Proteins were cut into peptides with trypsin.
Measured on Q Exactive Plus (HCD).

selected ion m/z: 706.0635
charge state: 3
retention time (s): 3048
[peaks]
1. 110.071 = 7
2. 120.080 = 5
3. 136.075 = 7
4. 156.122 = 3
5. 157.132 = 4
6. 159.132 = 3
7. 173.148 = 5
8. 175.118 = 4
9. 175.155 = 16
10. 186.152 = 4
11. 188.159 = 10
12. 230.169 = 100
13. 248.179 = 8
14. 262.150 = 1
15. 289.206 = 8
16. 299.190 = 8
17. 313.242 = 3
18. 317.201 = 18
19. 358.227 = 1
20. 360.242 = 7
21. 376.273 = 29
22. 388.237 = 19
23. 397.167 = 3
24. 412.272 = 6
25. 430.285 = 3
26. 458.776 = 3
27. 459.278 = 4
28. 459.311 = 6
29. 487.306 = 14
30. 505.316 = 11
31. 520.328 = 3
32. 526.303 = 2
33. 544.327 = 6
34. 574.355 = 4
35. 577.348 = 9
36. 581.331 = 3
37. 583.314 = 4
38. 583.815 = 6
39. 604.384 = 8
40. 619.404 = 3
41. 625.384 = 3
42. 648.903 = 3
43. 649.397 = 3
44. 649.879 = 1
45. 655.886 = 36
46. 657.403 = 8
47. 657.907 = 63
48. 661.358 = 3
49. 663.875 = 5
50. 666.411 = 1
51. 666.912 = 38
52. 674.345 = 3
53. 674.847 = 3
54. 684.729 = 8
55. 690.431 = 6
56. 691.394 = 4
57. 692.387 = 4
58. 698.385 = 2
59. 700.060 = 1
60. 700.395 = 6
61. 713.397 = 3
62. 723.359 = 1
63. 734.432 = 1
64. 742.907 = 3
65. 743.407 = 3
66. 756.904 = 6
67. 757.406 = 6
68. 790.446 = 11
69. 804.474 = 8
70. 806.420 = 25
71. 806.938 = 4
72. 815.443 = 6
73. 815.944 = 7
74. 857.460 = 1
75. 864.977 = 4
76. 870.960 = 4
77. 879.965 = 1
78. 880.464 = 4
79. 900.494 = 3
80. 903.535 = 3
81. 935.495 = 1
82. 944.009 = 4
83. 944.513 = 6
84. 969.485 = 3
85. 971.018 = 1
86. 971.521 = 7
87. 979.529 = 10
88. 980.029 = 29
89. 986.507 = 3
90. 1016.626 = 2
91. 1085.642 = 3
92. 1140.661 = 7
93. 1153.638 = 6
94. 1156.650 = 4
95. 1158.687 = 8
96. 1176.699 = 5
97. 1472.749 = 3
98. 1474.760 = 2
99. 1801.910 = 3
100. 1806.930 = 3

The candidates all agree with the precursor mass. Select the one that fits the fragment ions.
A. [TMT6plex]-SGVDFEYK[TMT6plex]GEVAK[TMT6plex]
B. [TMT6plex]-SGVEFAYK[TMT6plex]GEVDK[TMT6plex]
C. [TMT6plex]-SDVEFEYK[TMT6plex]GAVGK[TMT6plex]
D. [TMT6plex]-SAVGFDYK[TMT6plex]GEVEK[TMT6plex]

D, sequence [TMT6plex]-SAVGFDYK[TMT6plex]GEVEK[TMT6plex]. The b and y ions that match come to 4 for A, 4 for B, 5 for C and 21 for D.

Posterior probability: 99%
Peak labels:
mz,ion
230.169,tag ion
655.886,y7^2
376.273,y1
806.420,b6
388.237,b2
317.201,b1
487.306,b3
505.316,y2
790.446,y5
289.206,a1
604.384,y3
815.944,y10^2+i
136.075,imm. Y
360.242,a2
815.443,y10^2
757.406,b10^2+i
544.327,b4
459.311,a3
700.395,p-17^3
756.904,b10^2
663.875,b8^2
120.080,imm. F
806.938,y10-17^2
691.394,b5
864.977,y11^2
574.355,y6^2
692.387,b9^2
870.960,b12^2
900.494,y12^2
969.485,b7
713.397,y8^2
700.060,p-18^3